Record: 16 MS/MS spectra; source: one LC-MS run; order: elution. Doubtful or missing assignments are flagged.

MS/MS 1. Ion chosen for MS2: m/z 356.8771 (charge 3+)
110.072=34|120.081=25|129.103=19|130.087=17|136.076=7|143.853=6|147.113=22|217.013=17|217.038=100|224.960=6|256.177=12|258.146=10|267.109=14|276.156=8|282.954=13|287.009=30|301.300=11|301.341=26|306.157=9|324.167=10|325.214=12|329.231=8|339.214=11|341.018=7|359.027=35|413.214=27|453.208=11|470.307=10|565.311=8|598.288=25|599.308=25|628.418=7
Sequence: RVTISVHEK, 95%
Peak assignments:
110.072: immonium H
129.103: y1-H2O
130.087: y1-NH3
147.113: y1
256.177: b2
258.146: y2-H2O
276.156: y2
306.157: internal SVH-H2O
324.167: internal SVH
329.231: a3
339.214: b3-H2O
413.214: y3
453.208: internal SVHE
470.307: b4
599.308: y5

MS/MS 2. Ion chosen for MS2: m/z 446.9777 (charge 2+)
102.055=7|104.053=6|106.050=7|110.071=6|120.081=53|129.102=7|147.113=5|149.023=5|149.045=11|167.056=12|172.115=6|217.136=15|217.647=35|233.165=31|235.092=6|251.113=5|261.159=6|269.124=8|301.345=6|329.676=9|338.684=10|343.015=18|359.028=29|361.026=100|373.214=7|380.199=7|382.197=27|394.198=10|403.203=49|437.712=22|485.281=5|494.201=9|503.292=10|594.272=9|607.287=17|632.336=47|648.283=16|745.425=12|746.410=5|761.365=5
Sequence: no confident match

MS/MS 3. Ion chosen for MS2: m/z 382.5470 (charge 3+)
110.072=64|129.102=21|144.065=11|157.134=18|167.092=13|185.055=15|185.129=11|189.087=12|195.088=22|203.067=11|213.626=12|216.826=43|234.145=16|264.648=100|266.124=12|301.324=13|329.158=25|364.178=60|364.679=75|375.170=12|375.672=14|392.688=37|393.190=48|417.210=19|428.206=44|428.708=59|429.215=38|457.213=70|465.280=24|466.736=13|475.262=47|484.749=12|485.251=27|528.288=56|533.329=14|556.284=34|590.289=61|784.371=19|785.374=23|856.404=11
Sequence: KWIKDGPSSK, 25%
Peak assignments:
129.102: y1-H2O
234.145: y2
590.289: y6

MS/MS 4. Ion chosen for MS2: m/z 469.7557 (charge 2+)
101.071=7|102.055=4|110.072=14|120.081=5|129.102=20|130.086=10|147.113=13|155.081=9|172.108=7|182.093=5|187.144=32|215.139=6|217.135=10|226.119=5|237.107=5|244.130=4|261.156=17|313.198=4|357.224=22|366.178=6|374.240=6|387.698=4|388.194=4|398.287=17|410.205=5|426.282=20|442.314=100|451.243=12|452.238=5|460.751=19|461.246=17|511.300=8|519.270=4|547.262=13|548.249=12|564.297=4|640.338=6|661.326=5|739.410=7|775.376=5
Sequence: unidentified

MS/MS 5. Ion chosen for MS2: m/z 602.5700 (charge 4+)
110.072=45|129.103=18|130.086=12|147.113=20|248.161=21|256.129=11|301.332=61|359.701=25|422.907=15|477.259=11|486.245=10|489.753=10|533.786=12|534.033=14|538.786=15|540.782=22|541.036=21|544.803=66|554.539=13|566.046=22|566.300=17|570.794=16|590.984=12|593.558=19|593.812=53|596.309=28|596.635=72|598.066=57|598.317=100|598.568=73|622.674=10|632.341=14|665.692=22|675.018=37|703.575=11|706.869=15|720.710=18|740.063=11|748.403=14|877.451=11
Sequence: no peptide assigned

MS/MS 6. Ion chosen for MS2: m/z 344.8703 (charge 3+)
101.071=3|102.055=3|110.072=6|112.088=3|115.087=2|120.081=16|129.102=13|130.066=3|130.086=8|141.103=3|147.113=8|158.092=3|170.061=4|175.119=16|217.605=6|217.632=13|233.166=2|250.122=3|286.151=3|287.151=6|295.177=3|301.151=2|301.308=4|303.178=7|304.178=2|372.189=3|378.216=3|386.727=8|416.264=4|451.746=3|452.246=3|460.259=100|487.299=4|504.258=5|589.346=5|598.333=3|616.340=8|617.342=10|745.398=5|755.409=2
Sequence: IFREALQR, 99%
Peak assignments:
101.071: immonium Q
102.055: immonium E
112.088: immonium R-NH3
120.081: immonium F
158.092: y1-NH3
175.119: y1
233.166: a2
286.151: y2-NH3
303.178: y2
304.178: internal FR
378.216: y6-NH3^2
386.727: y6^2
416.264: y3
451.746: y7-NH3^2
460.259: y7^2
487.299: y4
504.258: internal FREA
589.346: a5
598.333: y5-H2O
616.340: y5
617.342: b5
755.409: y6-NH3

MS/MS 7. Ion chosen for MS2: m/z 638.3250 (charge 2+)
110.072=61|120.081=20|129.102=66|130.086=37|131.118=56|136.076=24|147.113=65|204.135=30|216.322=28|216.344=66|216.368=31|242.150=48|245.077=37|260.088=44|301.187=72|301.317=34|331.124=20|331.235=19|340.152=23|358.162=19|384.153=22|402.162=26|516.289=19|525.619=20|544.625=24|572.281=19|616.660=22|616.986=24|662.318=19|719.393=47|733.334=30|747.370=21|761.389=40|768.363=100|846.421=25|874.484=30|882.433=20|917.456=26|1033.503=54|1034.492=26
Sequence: unknown

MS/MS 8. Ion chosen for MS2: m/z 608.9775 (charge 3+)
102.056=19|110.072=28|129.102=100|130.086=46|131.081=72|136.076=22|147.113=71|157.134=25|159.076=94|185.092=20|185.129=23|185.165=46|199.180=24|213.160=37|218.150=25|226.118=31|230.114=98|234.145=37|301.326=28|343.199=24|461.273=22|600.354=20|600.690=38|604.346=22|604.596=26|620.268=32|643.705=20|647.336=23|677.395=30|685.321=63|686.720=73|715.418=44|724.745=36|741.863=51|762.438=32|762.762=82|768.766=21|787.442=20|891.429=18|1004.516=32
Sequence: no confident match

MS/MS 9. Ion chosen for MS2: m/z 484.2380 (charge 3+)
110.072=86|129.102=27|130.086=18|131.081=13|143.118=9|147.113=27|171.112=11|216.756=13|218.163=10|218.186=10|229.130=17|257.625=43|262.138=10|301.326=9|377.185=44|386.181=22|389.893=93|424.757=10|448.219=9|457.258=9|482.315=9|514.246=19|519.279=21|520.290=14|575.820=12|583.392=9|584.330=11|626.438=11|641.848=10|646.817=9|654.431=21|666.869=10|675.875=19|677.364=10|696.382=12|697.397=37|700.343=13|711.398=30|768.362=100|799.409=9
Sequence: none found

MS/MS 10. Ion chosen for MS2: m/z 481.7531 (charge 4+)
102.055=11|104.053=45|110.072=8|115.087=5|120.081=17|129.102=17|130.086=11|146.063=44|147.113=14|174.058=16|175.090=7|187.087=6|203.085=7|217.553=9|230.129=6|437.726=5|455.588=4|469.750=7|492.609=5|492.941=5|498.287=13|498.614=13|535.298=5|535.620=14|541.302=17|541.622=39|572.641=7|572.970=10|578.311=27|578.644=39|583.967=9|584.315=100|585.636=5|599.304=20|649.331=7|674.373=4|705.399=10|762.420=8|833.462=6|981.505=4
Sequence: no confident match

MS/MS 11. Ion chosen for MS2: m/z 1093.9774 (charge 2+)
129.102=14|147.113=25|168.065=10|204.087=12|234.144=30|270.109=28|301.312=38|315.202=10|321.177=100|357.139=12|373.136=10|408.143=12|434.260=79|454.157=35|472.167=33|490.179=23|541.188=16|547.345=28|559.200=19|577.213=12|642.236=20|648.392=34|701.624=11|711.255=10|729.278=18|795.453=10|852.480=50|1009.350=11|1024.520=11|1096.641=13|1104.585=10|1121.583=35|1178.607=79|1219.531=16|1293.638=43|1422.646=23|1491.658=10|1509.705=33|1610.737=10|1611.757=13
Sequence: no confident match

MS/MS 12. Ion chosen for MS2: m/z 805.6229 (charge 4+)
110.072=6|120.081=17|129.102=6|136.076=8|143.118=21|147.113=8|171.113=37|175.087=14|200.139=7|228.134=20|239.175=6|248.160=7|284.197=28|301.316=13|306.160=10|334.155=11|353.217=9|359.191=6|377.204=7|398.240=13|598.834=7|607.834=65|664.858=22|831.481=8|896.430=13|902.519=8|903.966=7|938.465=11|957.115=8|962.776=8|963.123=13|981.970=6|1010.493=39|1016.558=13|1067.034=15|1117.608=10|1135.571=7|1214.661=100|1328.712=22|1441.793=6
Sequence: none found

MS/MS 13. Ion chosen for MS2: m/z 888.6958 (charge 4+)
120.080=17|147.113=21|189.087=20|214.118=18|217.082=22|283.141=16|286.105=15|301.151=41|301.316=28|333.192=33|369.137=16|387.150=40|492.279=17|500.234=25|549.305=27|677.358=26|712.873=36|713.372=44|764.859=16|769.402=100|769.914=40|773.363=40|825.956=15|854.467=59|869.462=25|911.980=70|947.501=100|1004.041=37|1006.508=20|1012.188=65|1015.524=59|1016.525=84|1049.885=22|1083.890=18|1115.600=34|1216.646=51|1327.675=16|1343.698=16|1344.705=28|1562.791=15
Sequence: not identified

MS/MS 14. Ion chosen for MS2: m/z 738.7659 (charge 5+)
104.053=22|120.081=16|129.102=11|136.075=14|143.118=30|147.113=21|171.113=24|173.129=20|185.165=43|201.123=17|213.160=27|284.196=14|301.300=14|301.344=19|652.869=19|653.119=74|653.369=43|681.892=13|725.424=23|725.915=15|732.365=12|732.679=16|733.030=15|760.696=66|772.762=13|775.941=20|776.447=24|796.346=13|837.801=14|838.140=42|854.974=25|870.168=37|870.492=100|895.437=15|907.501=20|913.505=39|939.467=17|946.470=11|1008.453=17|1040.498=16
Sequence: AVLASMDNENMHTPDIGGQGTTSQAIQDIIRHIR, 60%
Peak assignments:
104.053: immonium M
143.118: a2
171.113: b2
284.196: b3
725.424: y12^2
775.941: y13^2
776.447: y13^2 isotope
854.974: y15^2

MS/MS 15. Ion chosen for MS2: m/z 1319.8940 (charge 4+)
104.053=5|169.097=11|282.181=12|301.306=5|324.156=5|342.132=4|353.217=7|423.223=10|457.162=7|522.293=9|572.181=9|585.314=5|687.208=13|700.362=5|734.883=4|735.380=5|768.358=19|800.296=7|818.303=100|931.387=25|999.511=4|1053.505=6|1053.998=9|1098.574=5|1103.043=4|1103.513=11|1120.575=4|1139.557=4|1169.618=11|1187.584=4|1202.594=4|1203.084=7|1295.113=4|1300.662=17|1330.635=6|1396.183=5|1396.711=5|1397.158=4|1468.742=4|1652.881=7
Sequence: no confident match

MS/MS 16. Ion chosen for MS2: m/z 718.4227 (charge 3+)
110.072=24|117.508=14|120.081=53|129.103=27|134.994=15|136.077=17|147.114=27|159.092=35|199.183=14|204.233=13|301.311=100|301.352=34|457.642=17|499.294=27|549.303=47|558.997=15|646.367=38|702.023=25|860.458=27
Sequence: no confident match

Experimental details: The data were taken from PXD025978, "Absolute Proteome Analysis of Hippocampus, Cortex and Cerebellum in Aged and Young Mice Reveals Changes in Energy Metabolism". This sample is of Mus musculus origin. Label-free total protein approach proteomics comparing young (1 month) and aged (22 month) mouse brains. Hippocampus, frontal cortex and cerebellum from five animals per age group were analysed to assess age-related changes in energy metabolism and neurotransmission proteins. The enzyme used for digestion was trypsin. Tandem mass spectra were obtained on Q Exactive HF by means of HCD fragmentation.